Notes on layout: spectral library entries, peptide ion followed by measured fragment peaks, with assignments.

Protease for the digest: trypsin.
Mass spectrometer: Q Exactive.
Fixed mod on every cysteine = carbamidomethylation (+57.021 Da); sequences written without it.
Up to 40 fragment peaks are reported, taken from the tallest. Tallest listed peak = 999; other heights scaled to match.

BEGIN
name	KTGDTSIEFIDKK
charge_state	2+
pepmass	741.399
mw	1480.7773
MZ & I & Ion \\
101.108 & 29 & a1 \\
120.081 & 35 & F immonium \\
129.103 & 999 & y1-H2O \\
130.087 & 54 & y1-NH3 \\
138.063 & 24 &  \\
142.368 & 23 &  \\
147.113 & 131 & y1 \\
149.045 & 56 &  \\
167.056 & 100 &  \\
167.118 & 39 &  \\
175.120 & 25 &  \\
185.130 & 24 &  \\
190.439 & 23 &  \\
222.085 & 22 &  \\
225.043 & 41 &  \\
226.119 & 134 &  \\
244.129 & 89 &  \\
257.196 & 35 & y2-H2O \\
275.208 & 172 & y2 \\
299.063 & 231 &  \\
306.605 & 32 &  \\
344.976 & 45 &  \\
359.028 & 72 &  \\
390.238 & 49 & y3 \\
442.586 & 48 &  \\
442.638 & 35 &  \\
703.367 & 37 & b7 \\
979.468 & 50 & b9 \\
1081.584 & 43 &  \\
1252.620 & 48 & y11 \\
1353.697 & 63 & y12 \\
1481.796 & 203 & prec \\
END
Estimated probability: 0.99

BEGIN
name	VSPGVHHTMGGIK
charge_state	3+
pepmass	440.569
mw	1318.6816
MZ & I & Ion \\
101.071 & 72 &  \\
110.072 & 999 & H immonium \\
114.091 & 56 &  \\
120.081 & 146 &  \\
129.102 & 799 & y1-H2O \\
130.086 & 580 & y1-NH3 \\
136.076 & 153 &  \\
141.102 & 115 &  \\
145.097 & 317 &  \\
147.113 & 628 & y1 \\
155.081 & 220 & PG internal \\
157.098 & 61 & GV internal \\
158.964 & 70 &  \\
159.113 & 522 & y3²⁺ \\
175.119 & 58 &  \\
187.108 & 240 & b2 \\
200.139 & 141 &  \\
234.936 & 45 &  \\
260.197 & 54 & y2 \\
275.126 & 69 & HH internal \\
294.155 & 72 & GVH internal \\
315.129 & 49 &  \\
328.921 & 141 &  \\
346.929 & 75 &  \\
363.213 & 66 &  \\
372.531 & 48 &  \\
391.208 & 83 & PGVH internal \\
444.359 & 127 &  \\
505.281 & 85 & y5 \\
519.274 & 50 &  \\
528.269 & 80 & PGVHH internal \\
567.294 & 98 & y11²⁺ \\
606.326 & 176 & y6 \\
691.276 & 296 &  \\
725.365 & 60 &  \\
743.384 & 266 & y7 \\
856.385 & 54 &  \\
874.391 & 109 &  \\
880.448 & 187 & y8 \\
984.187 & 64 &  \\
END
Estimated probability: 0.99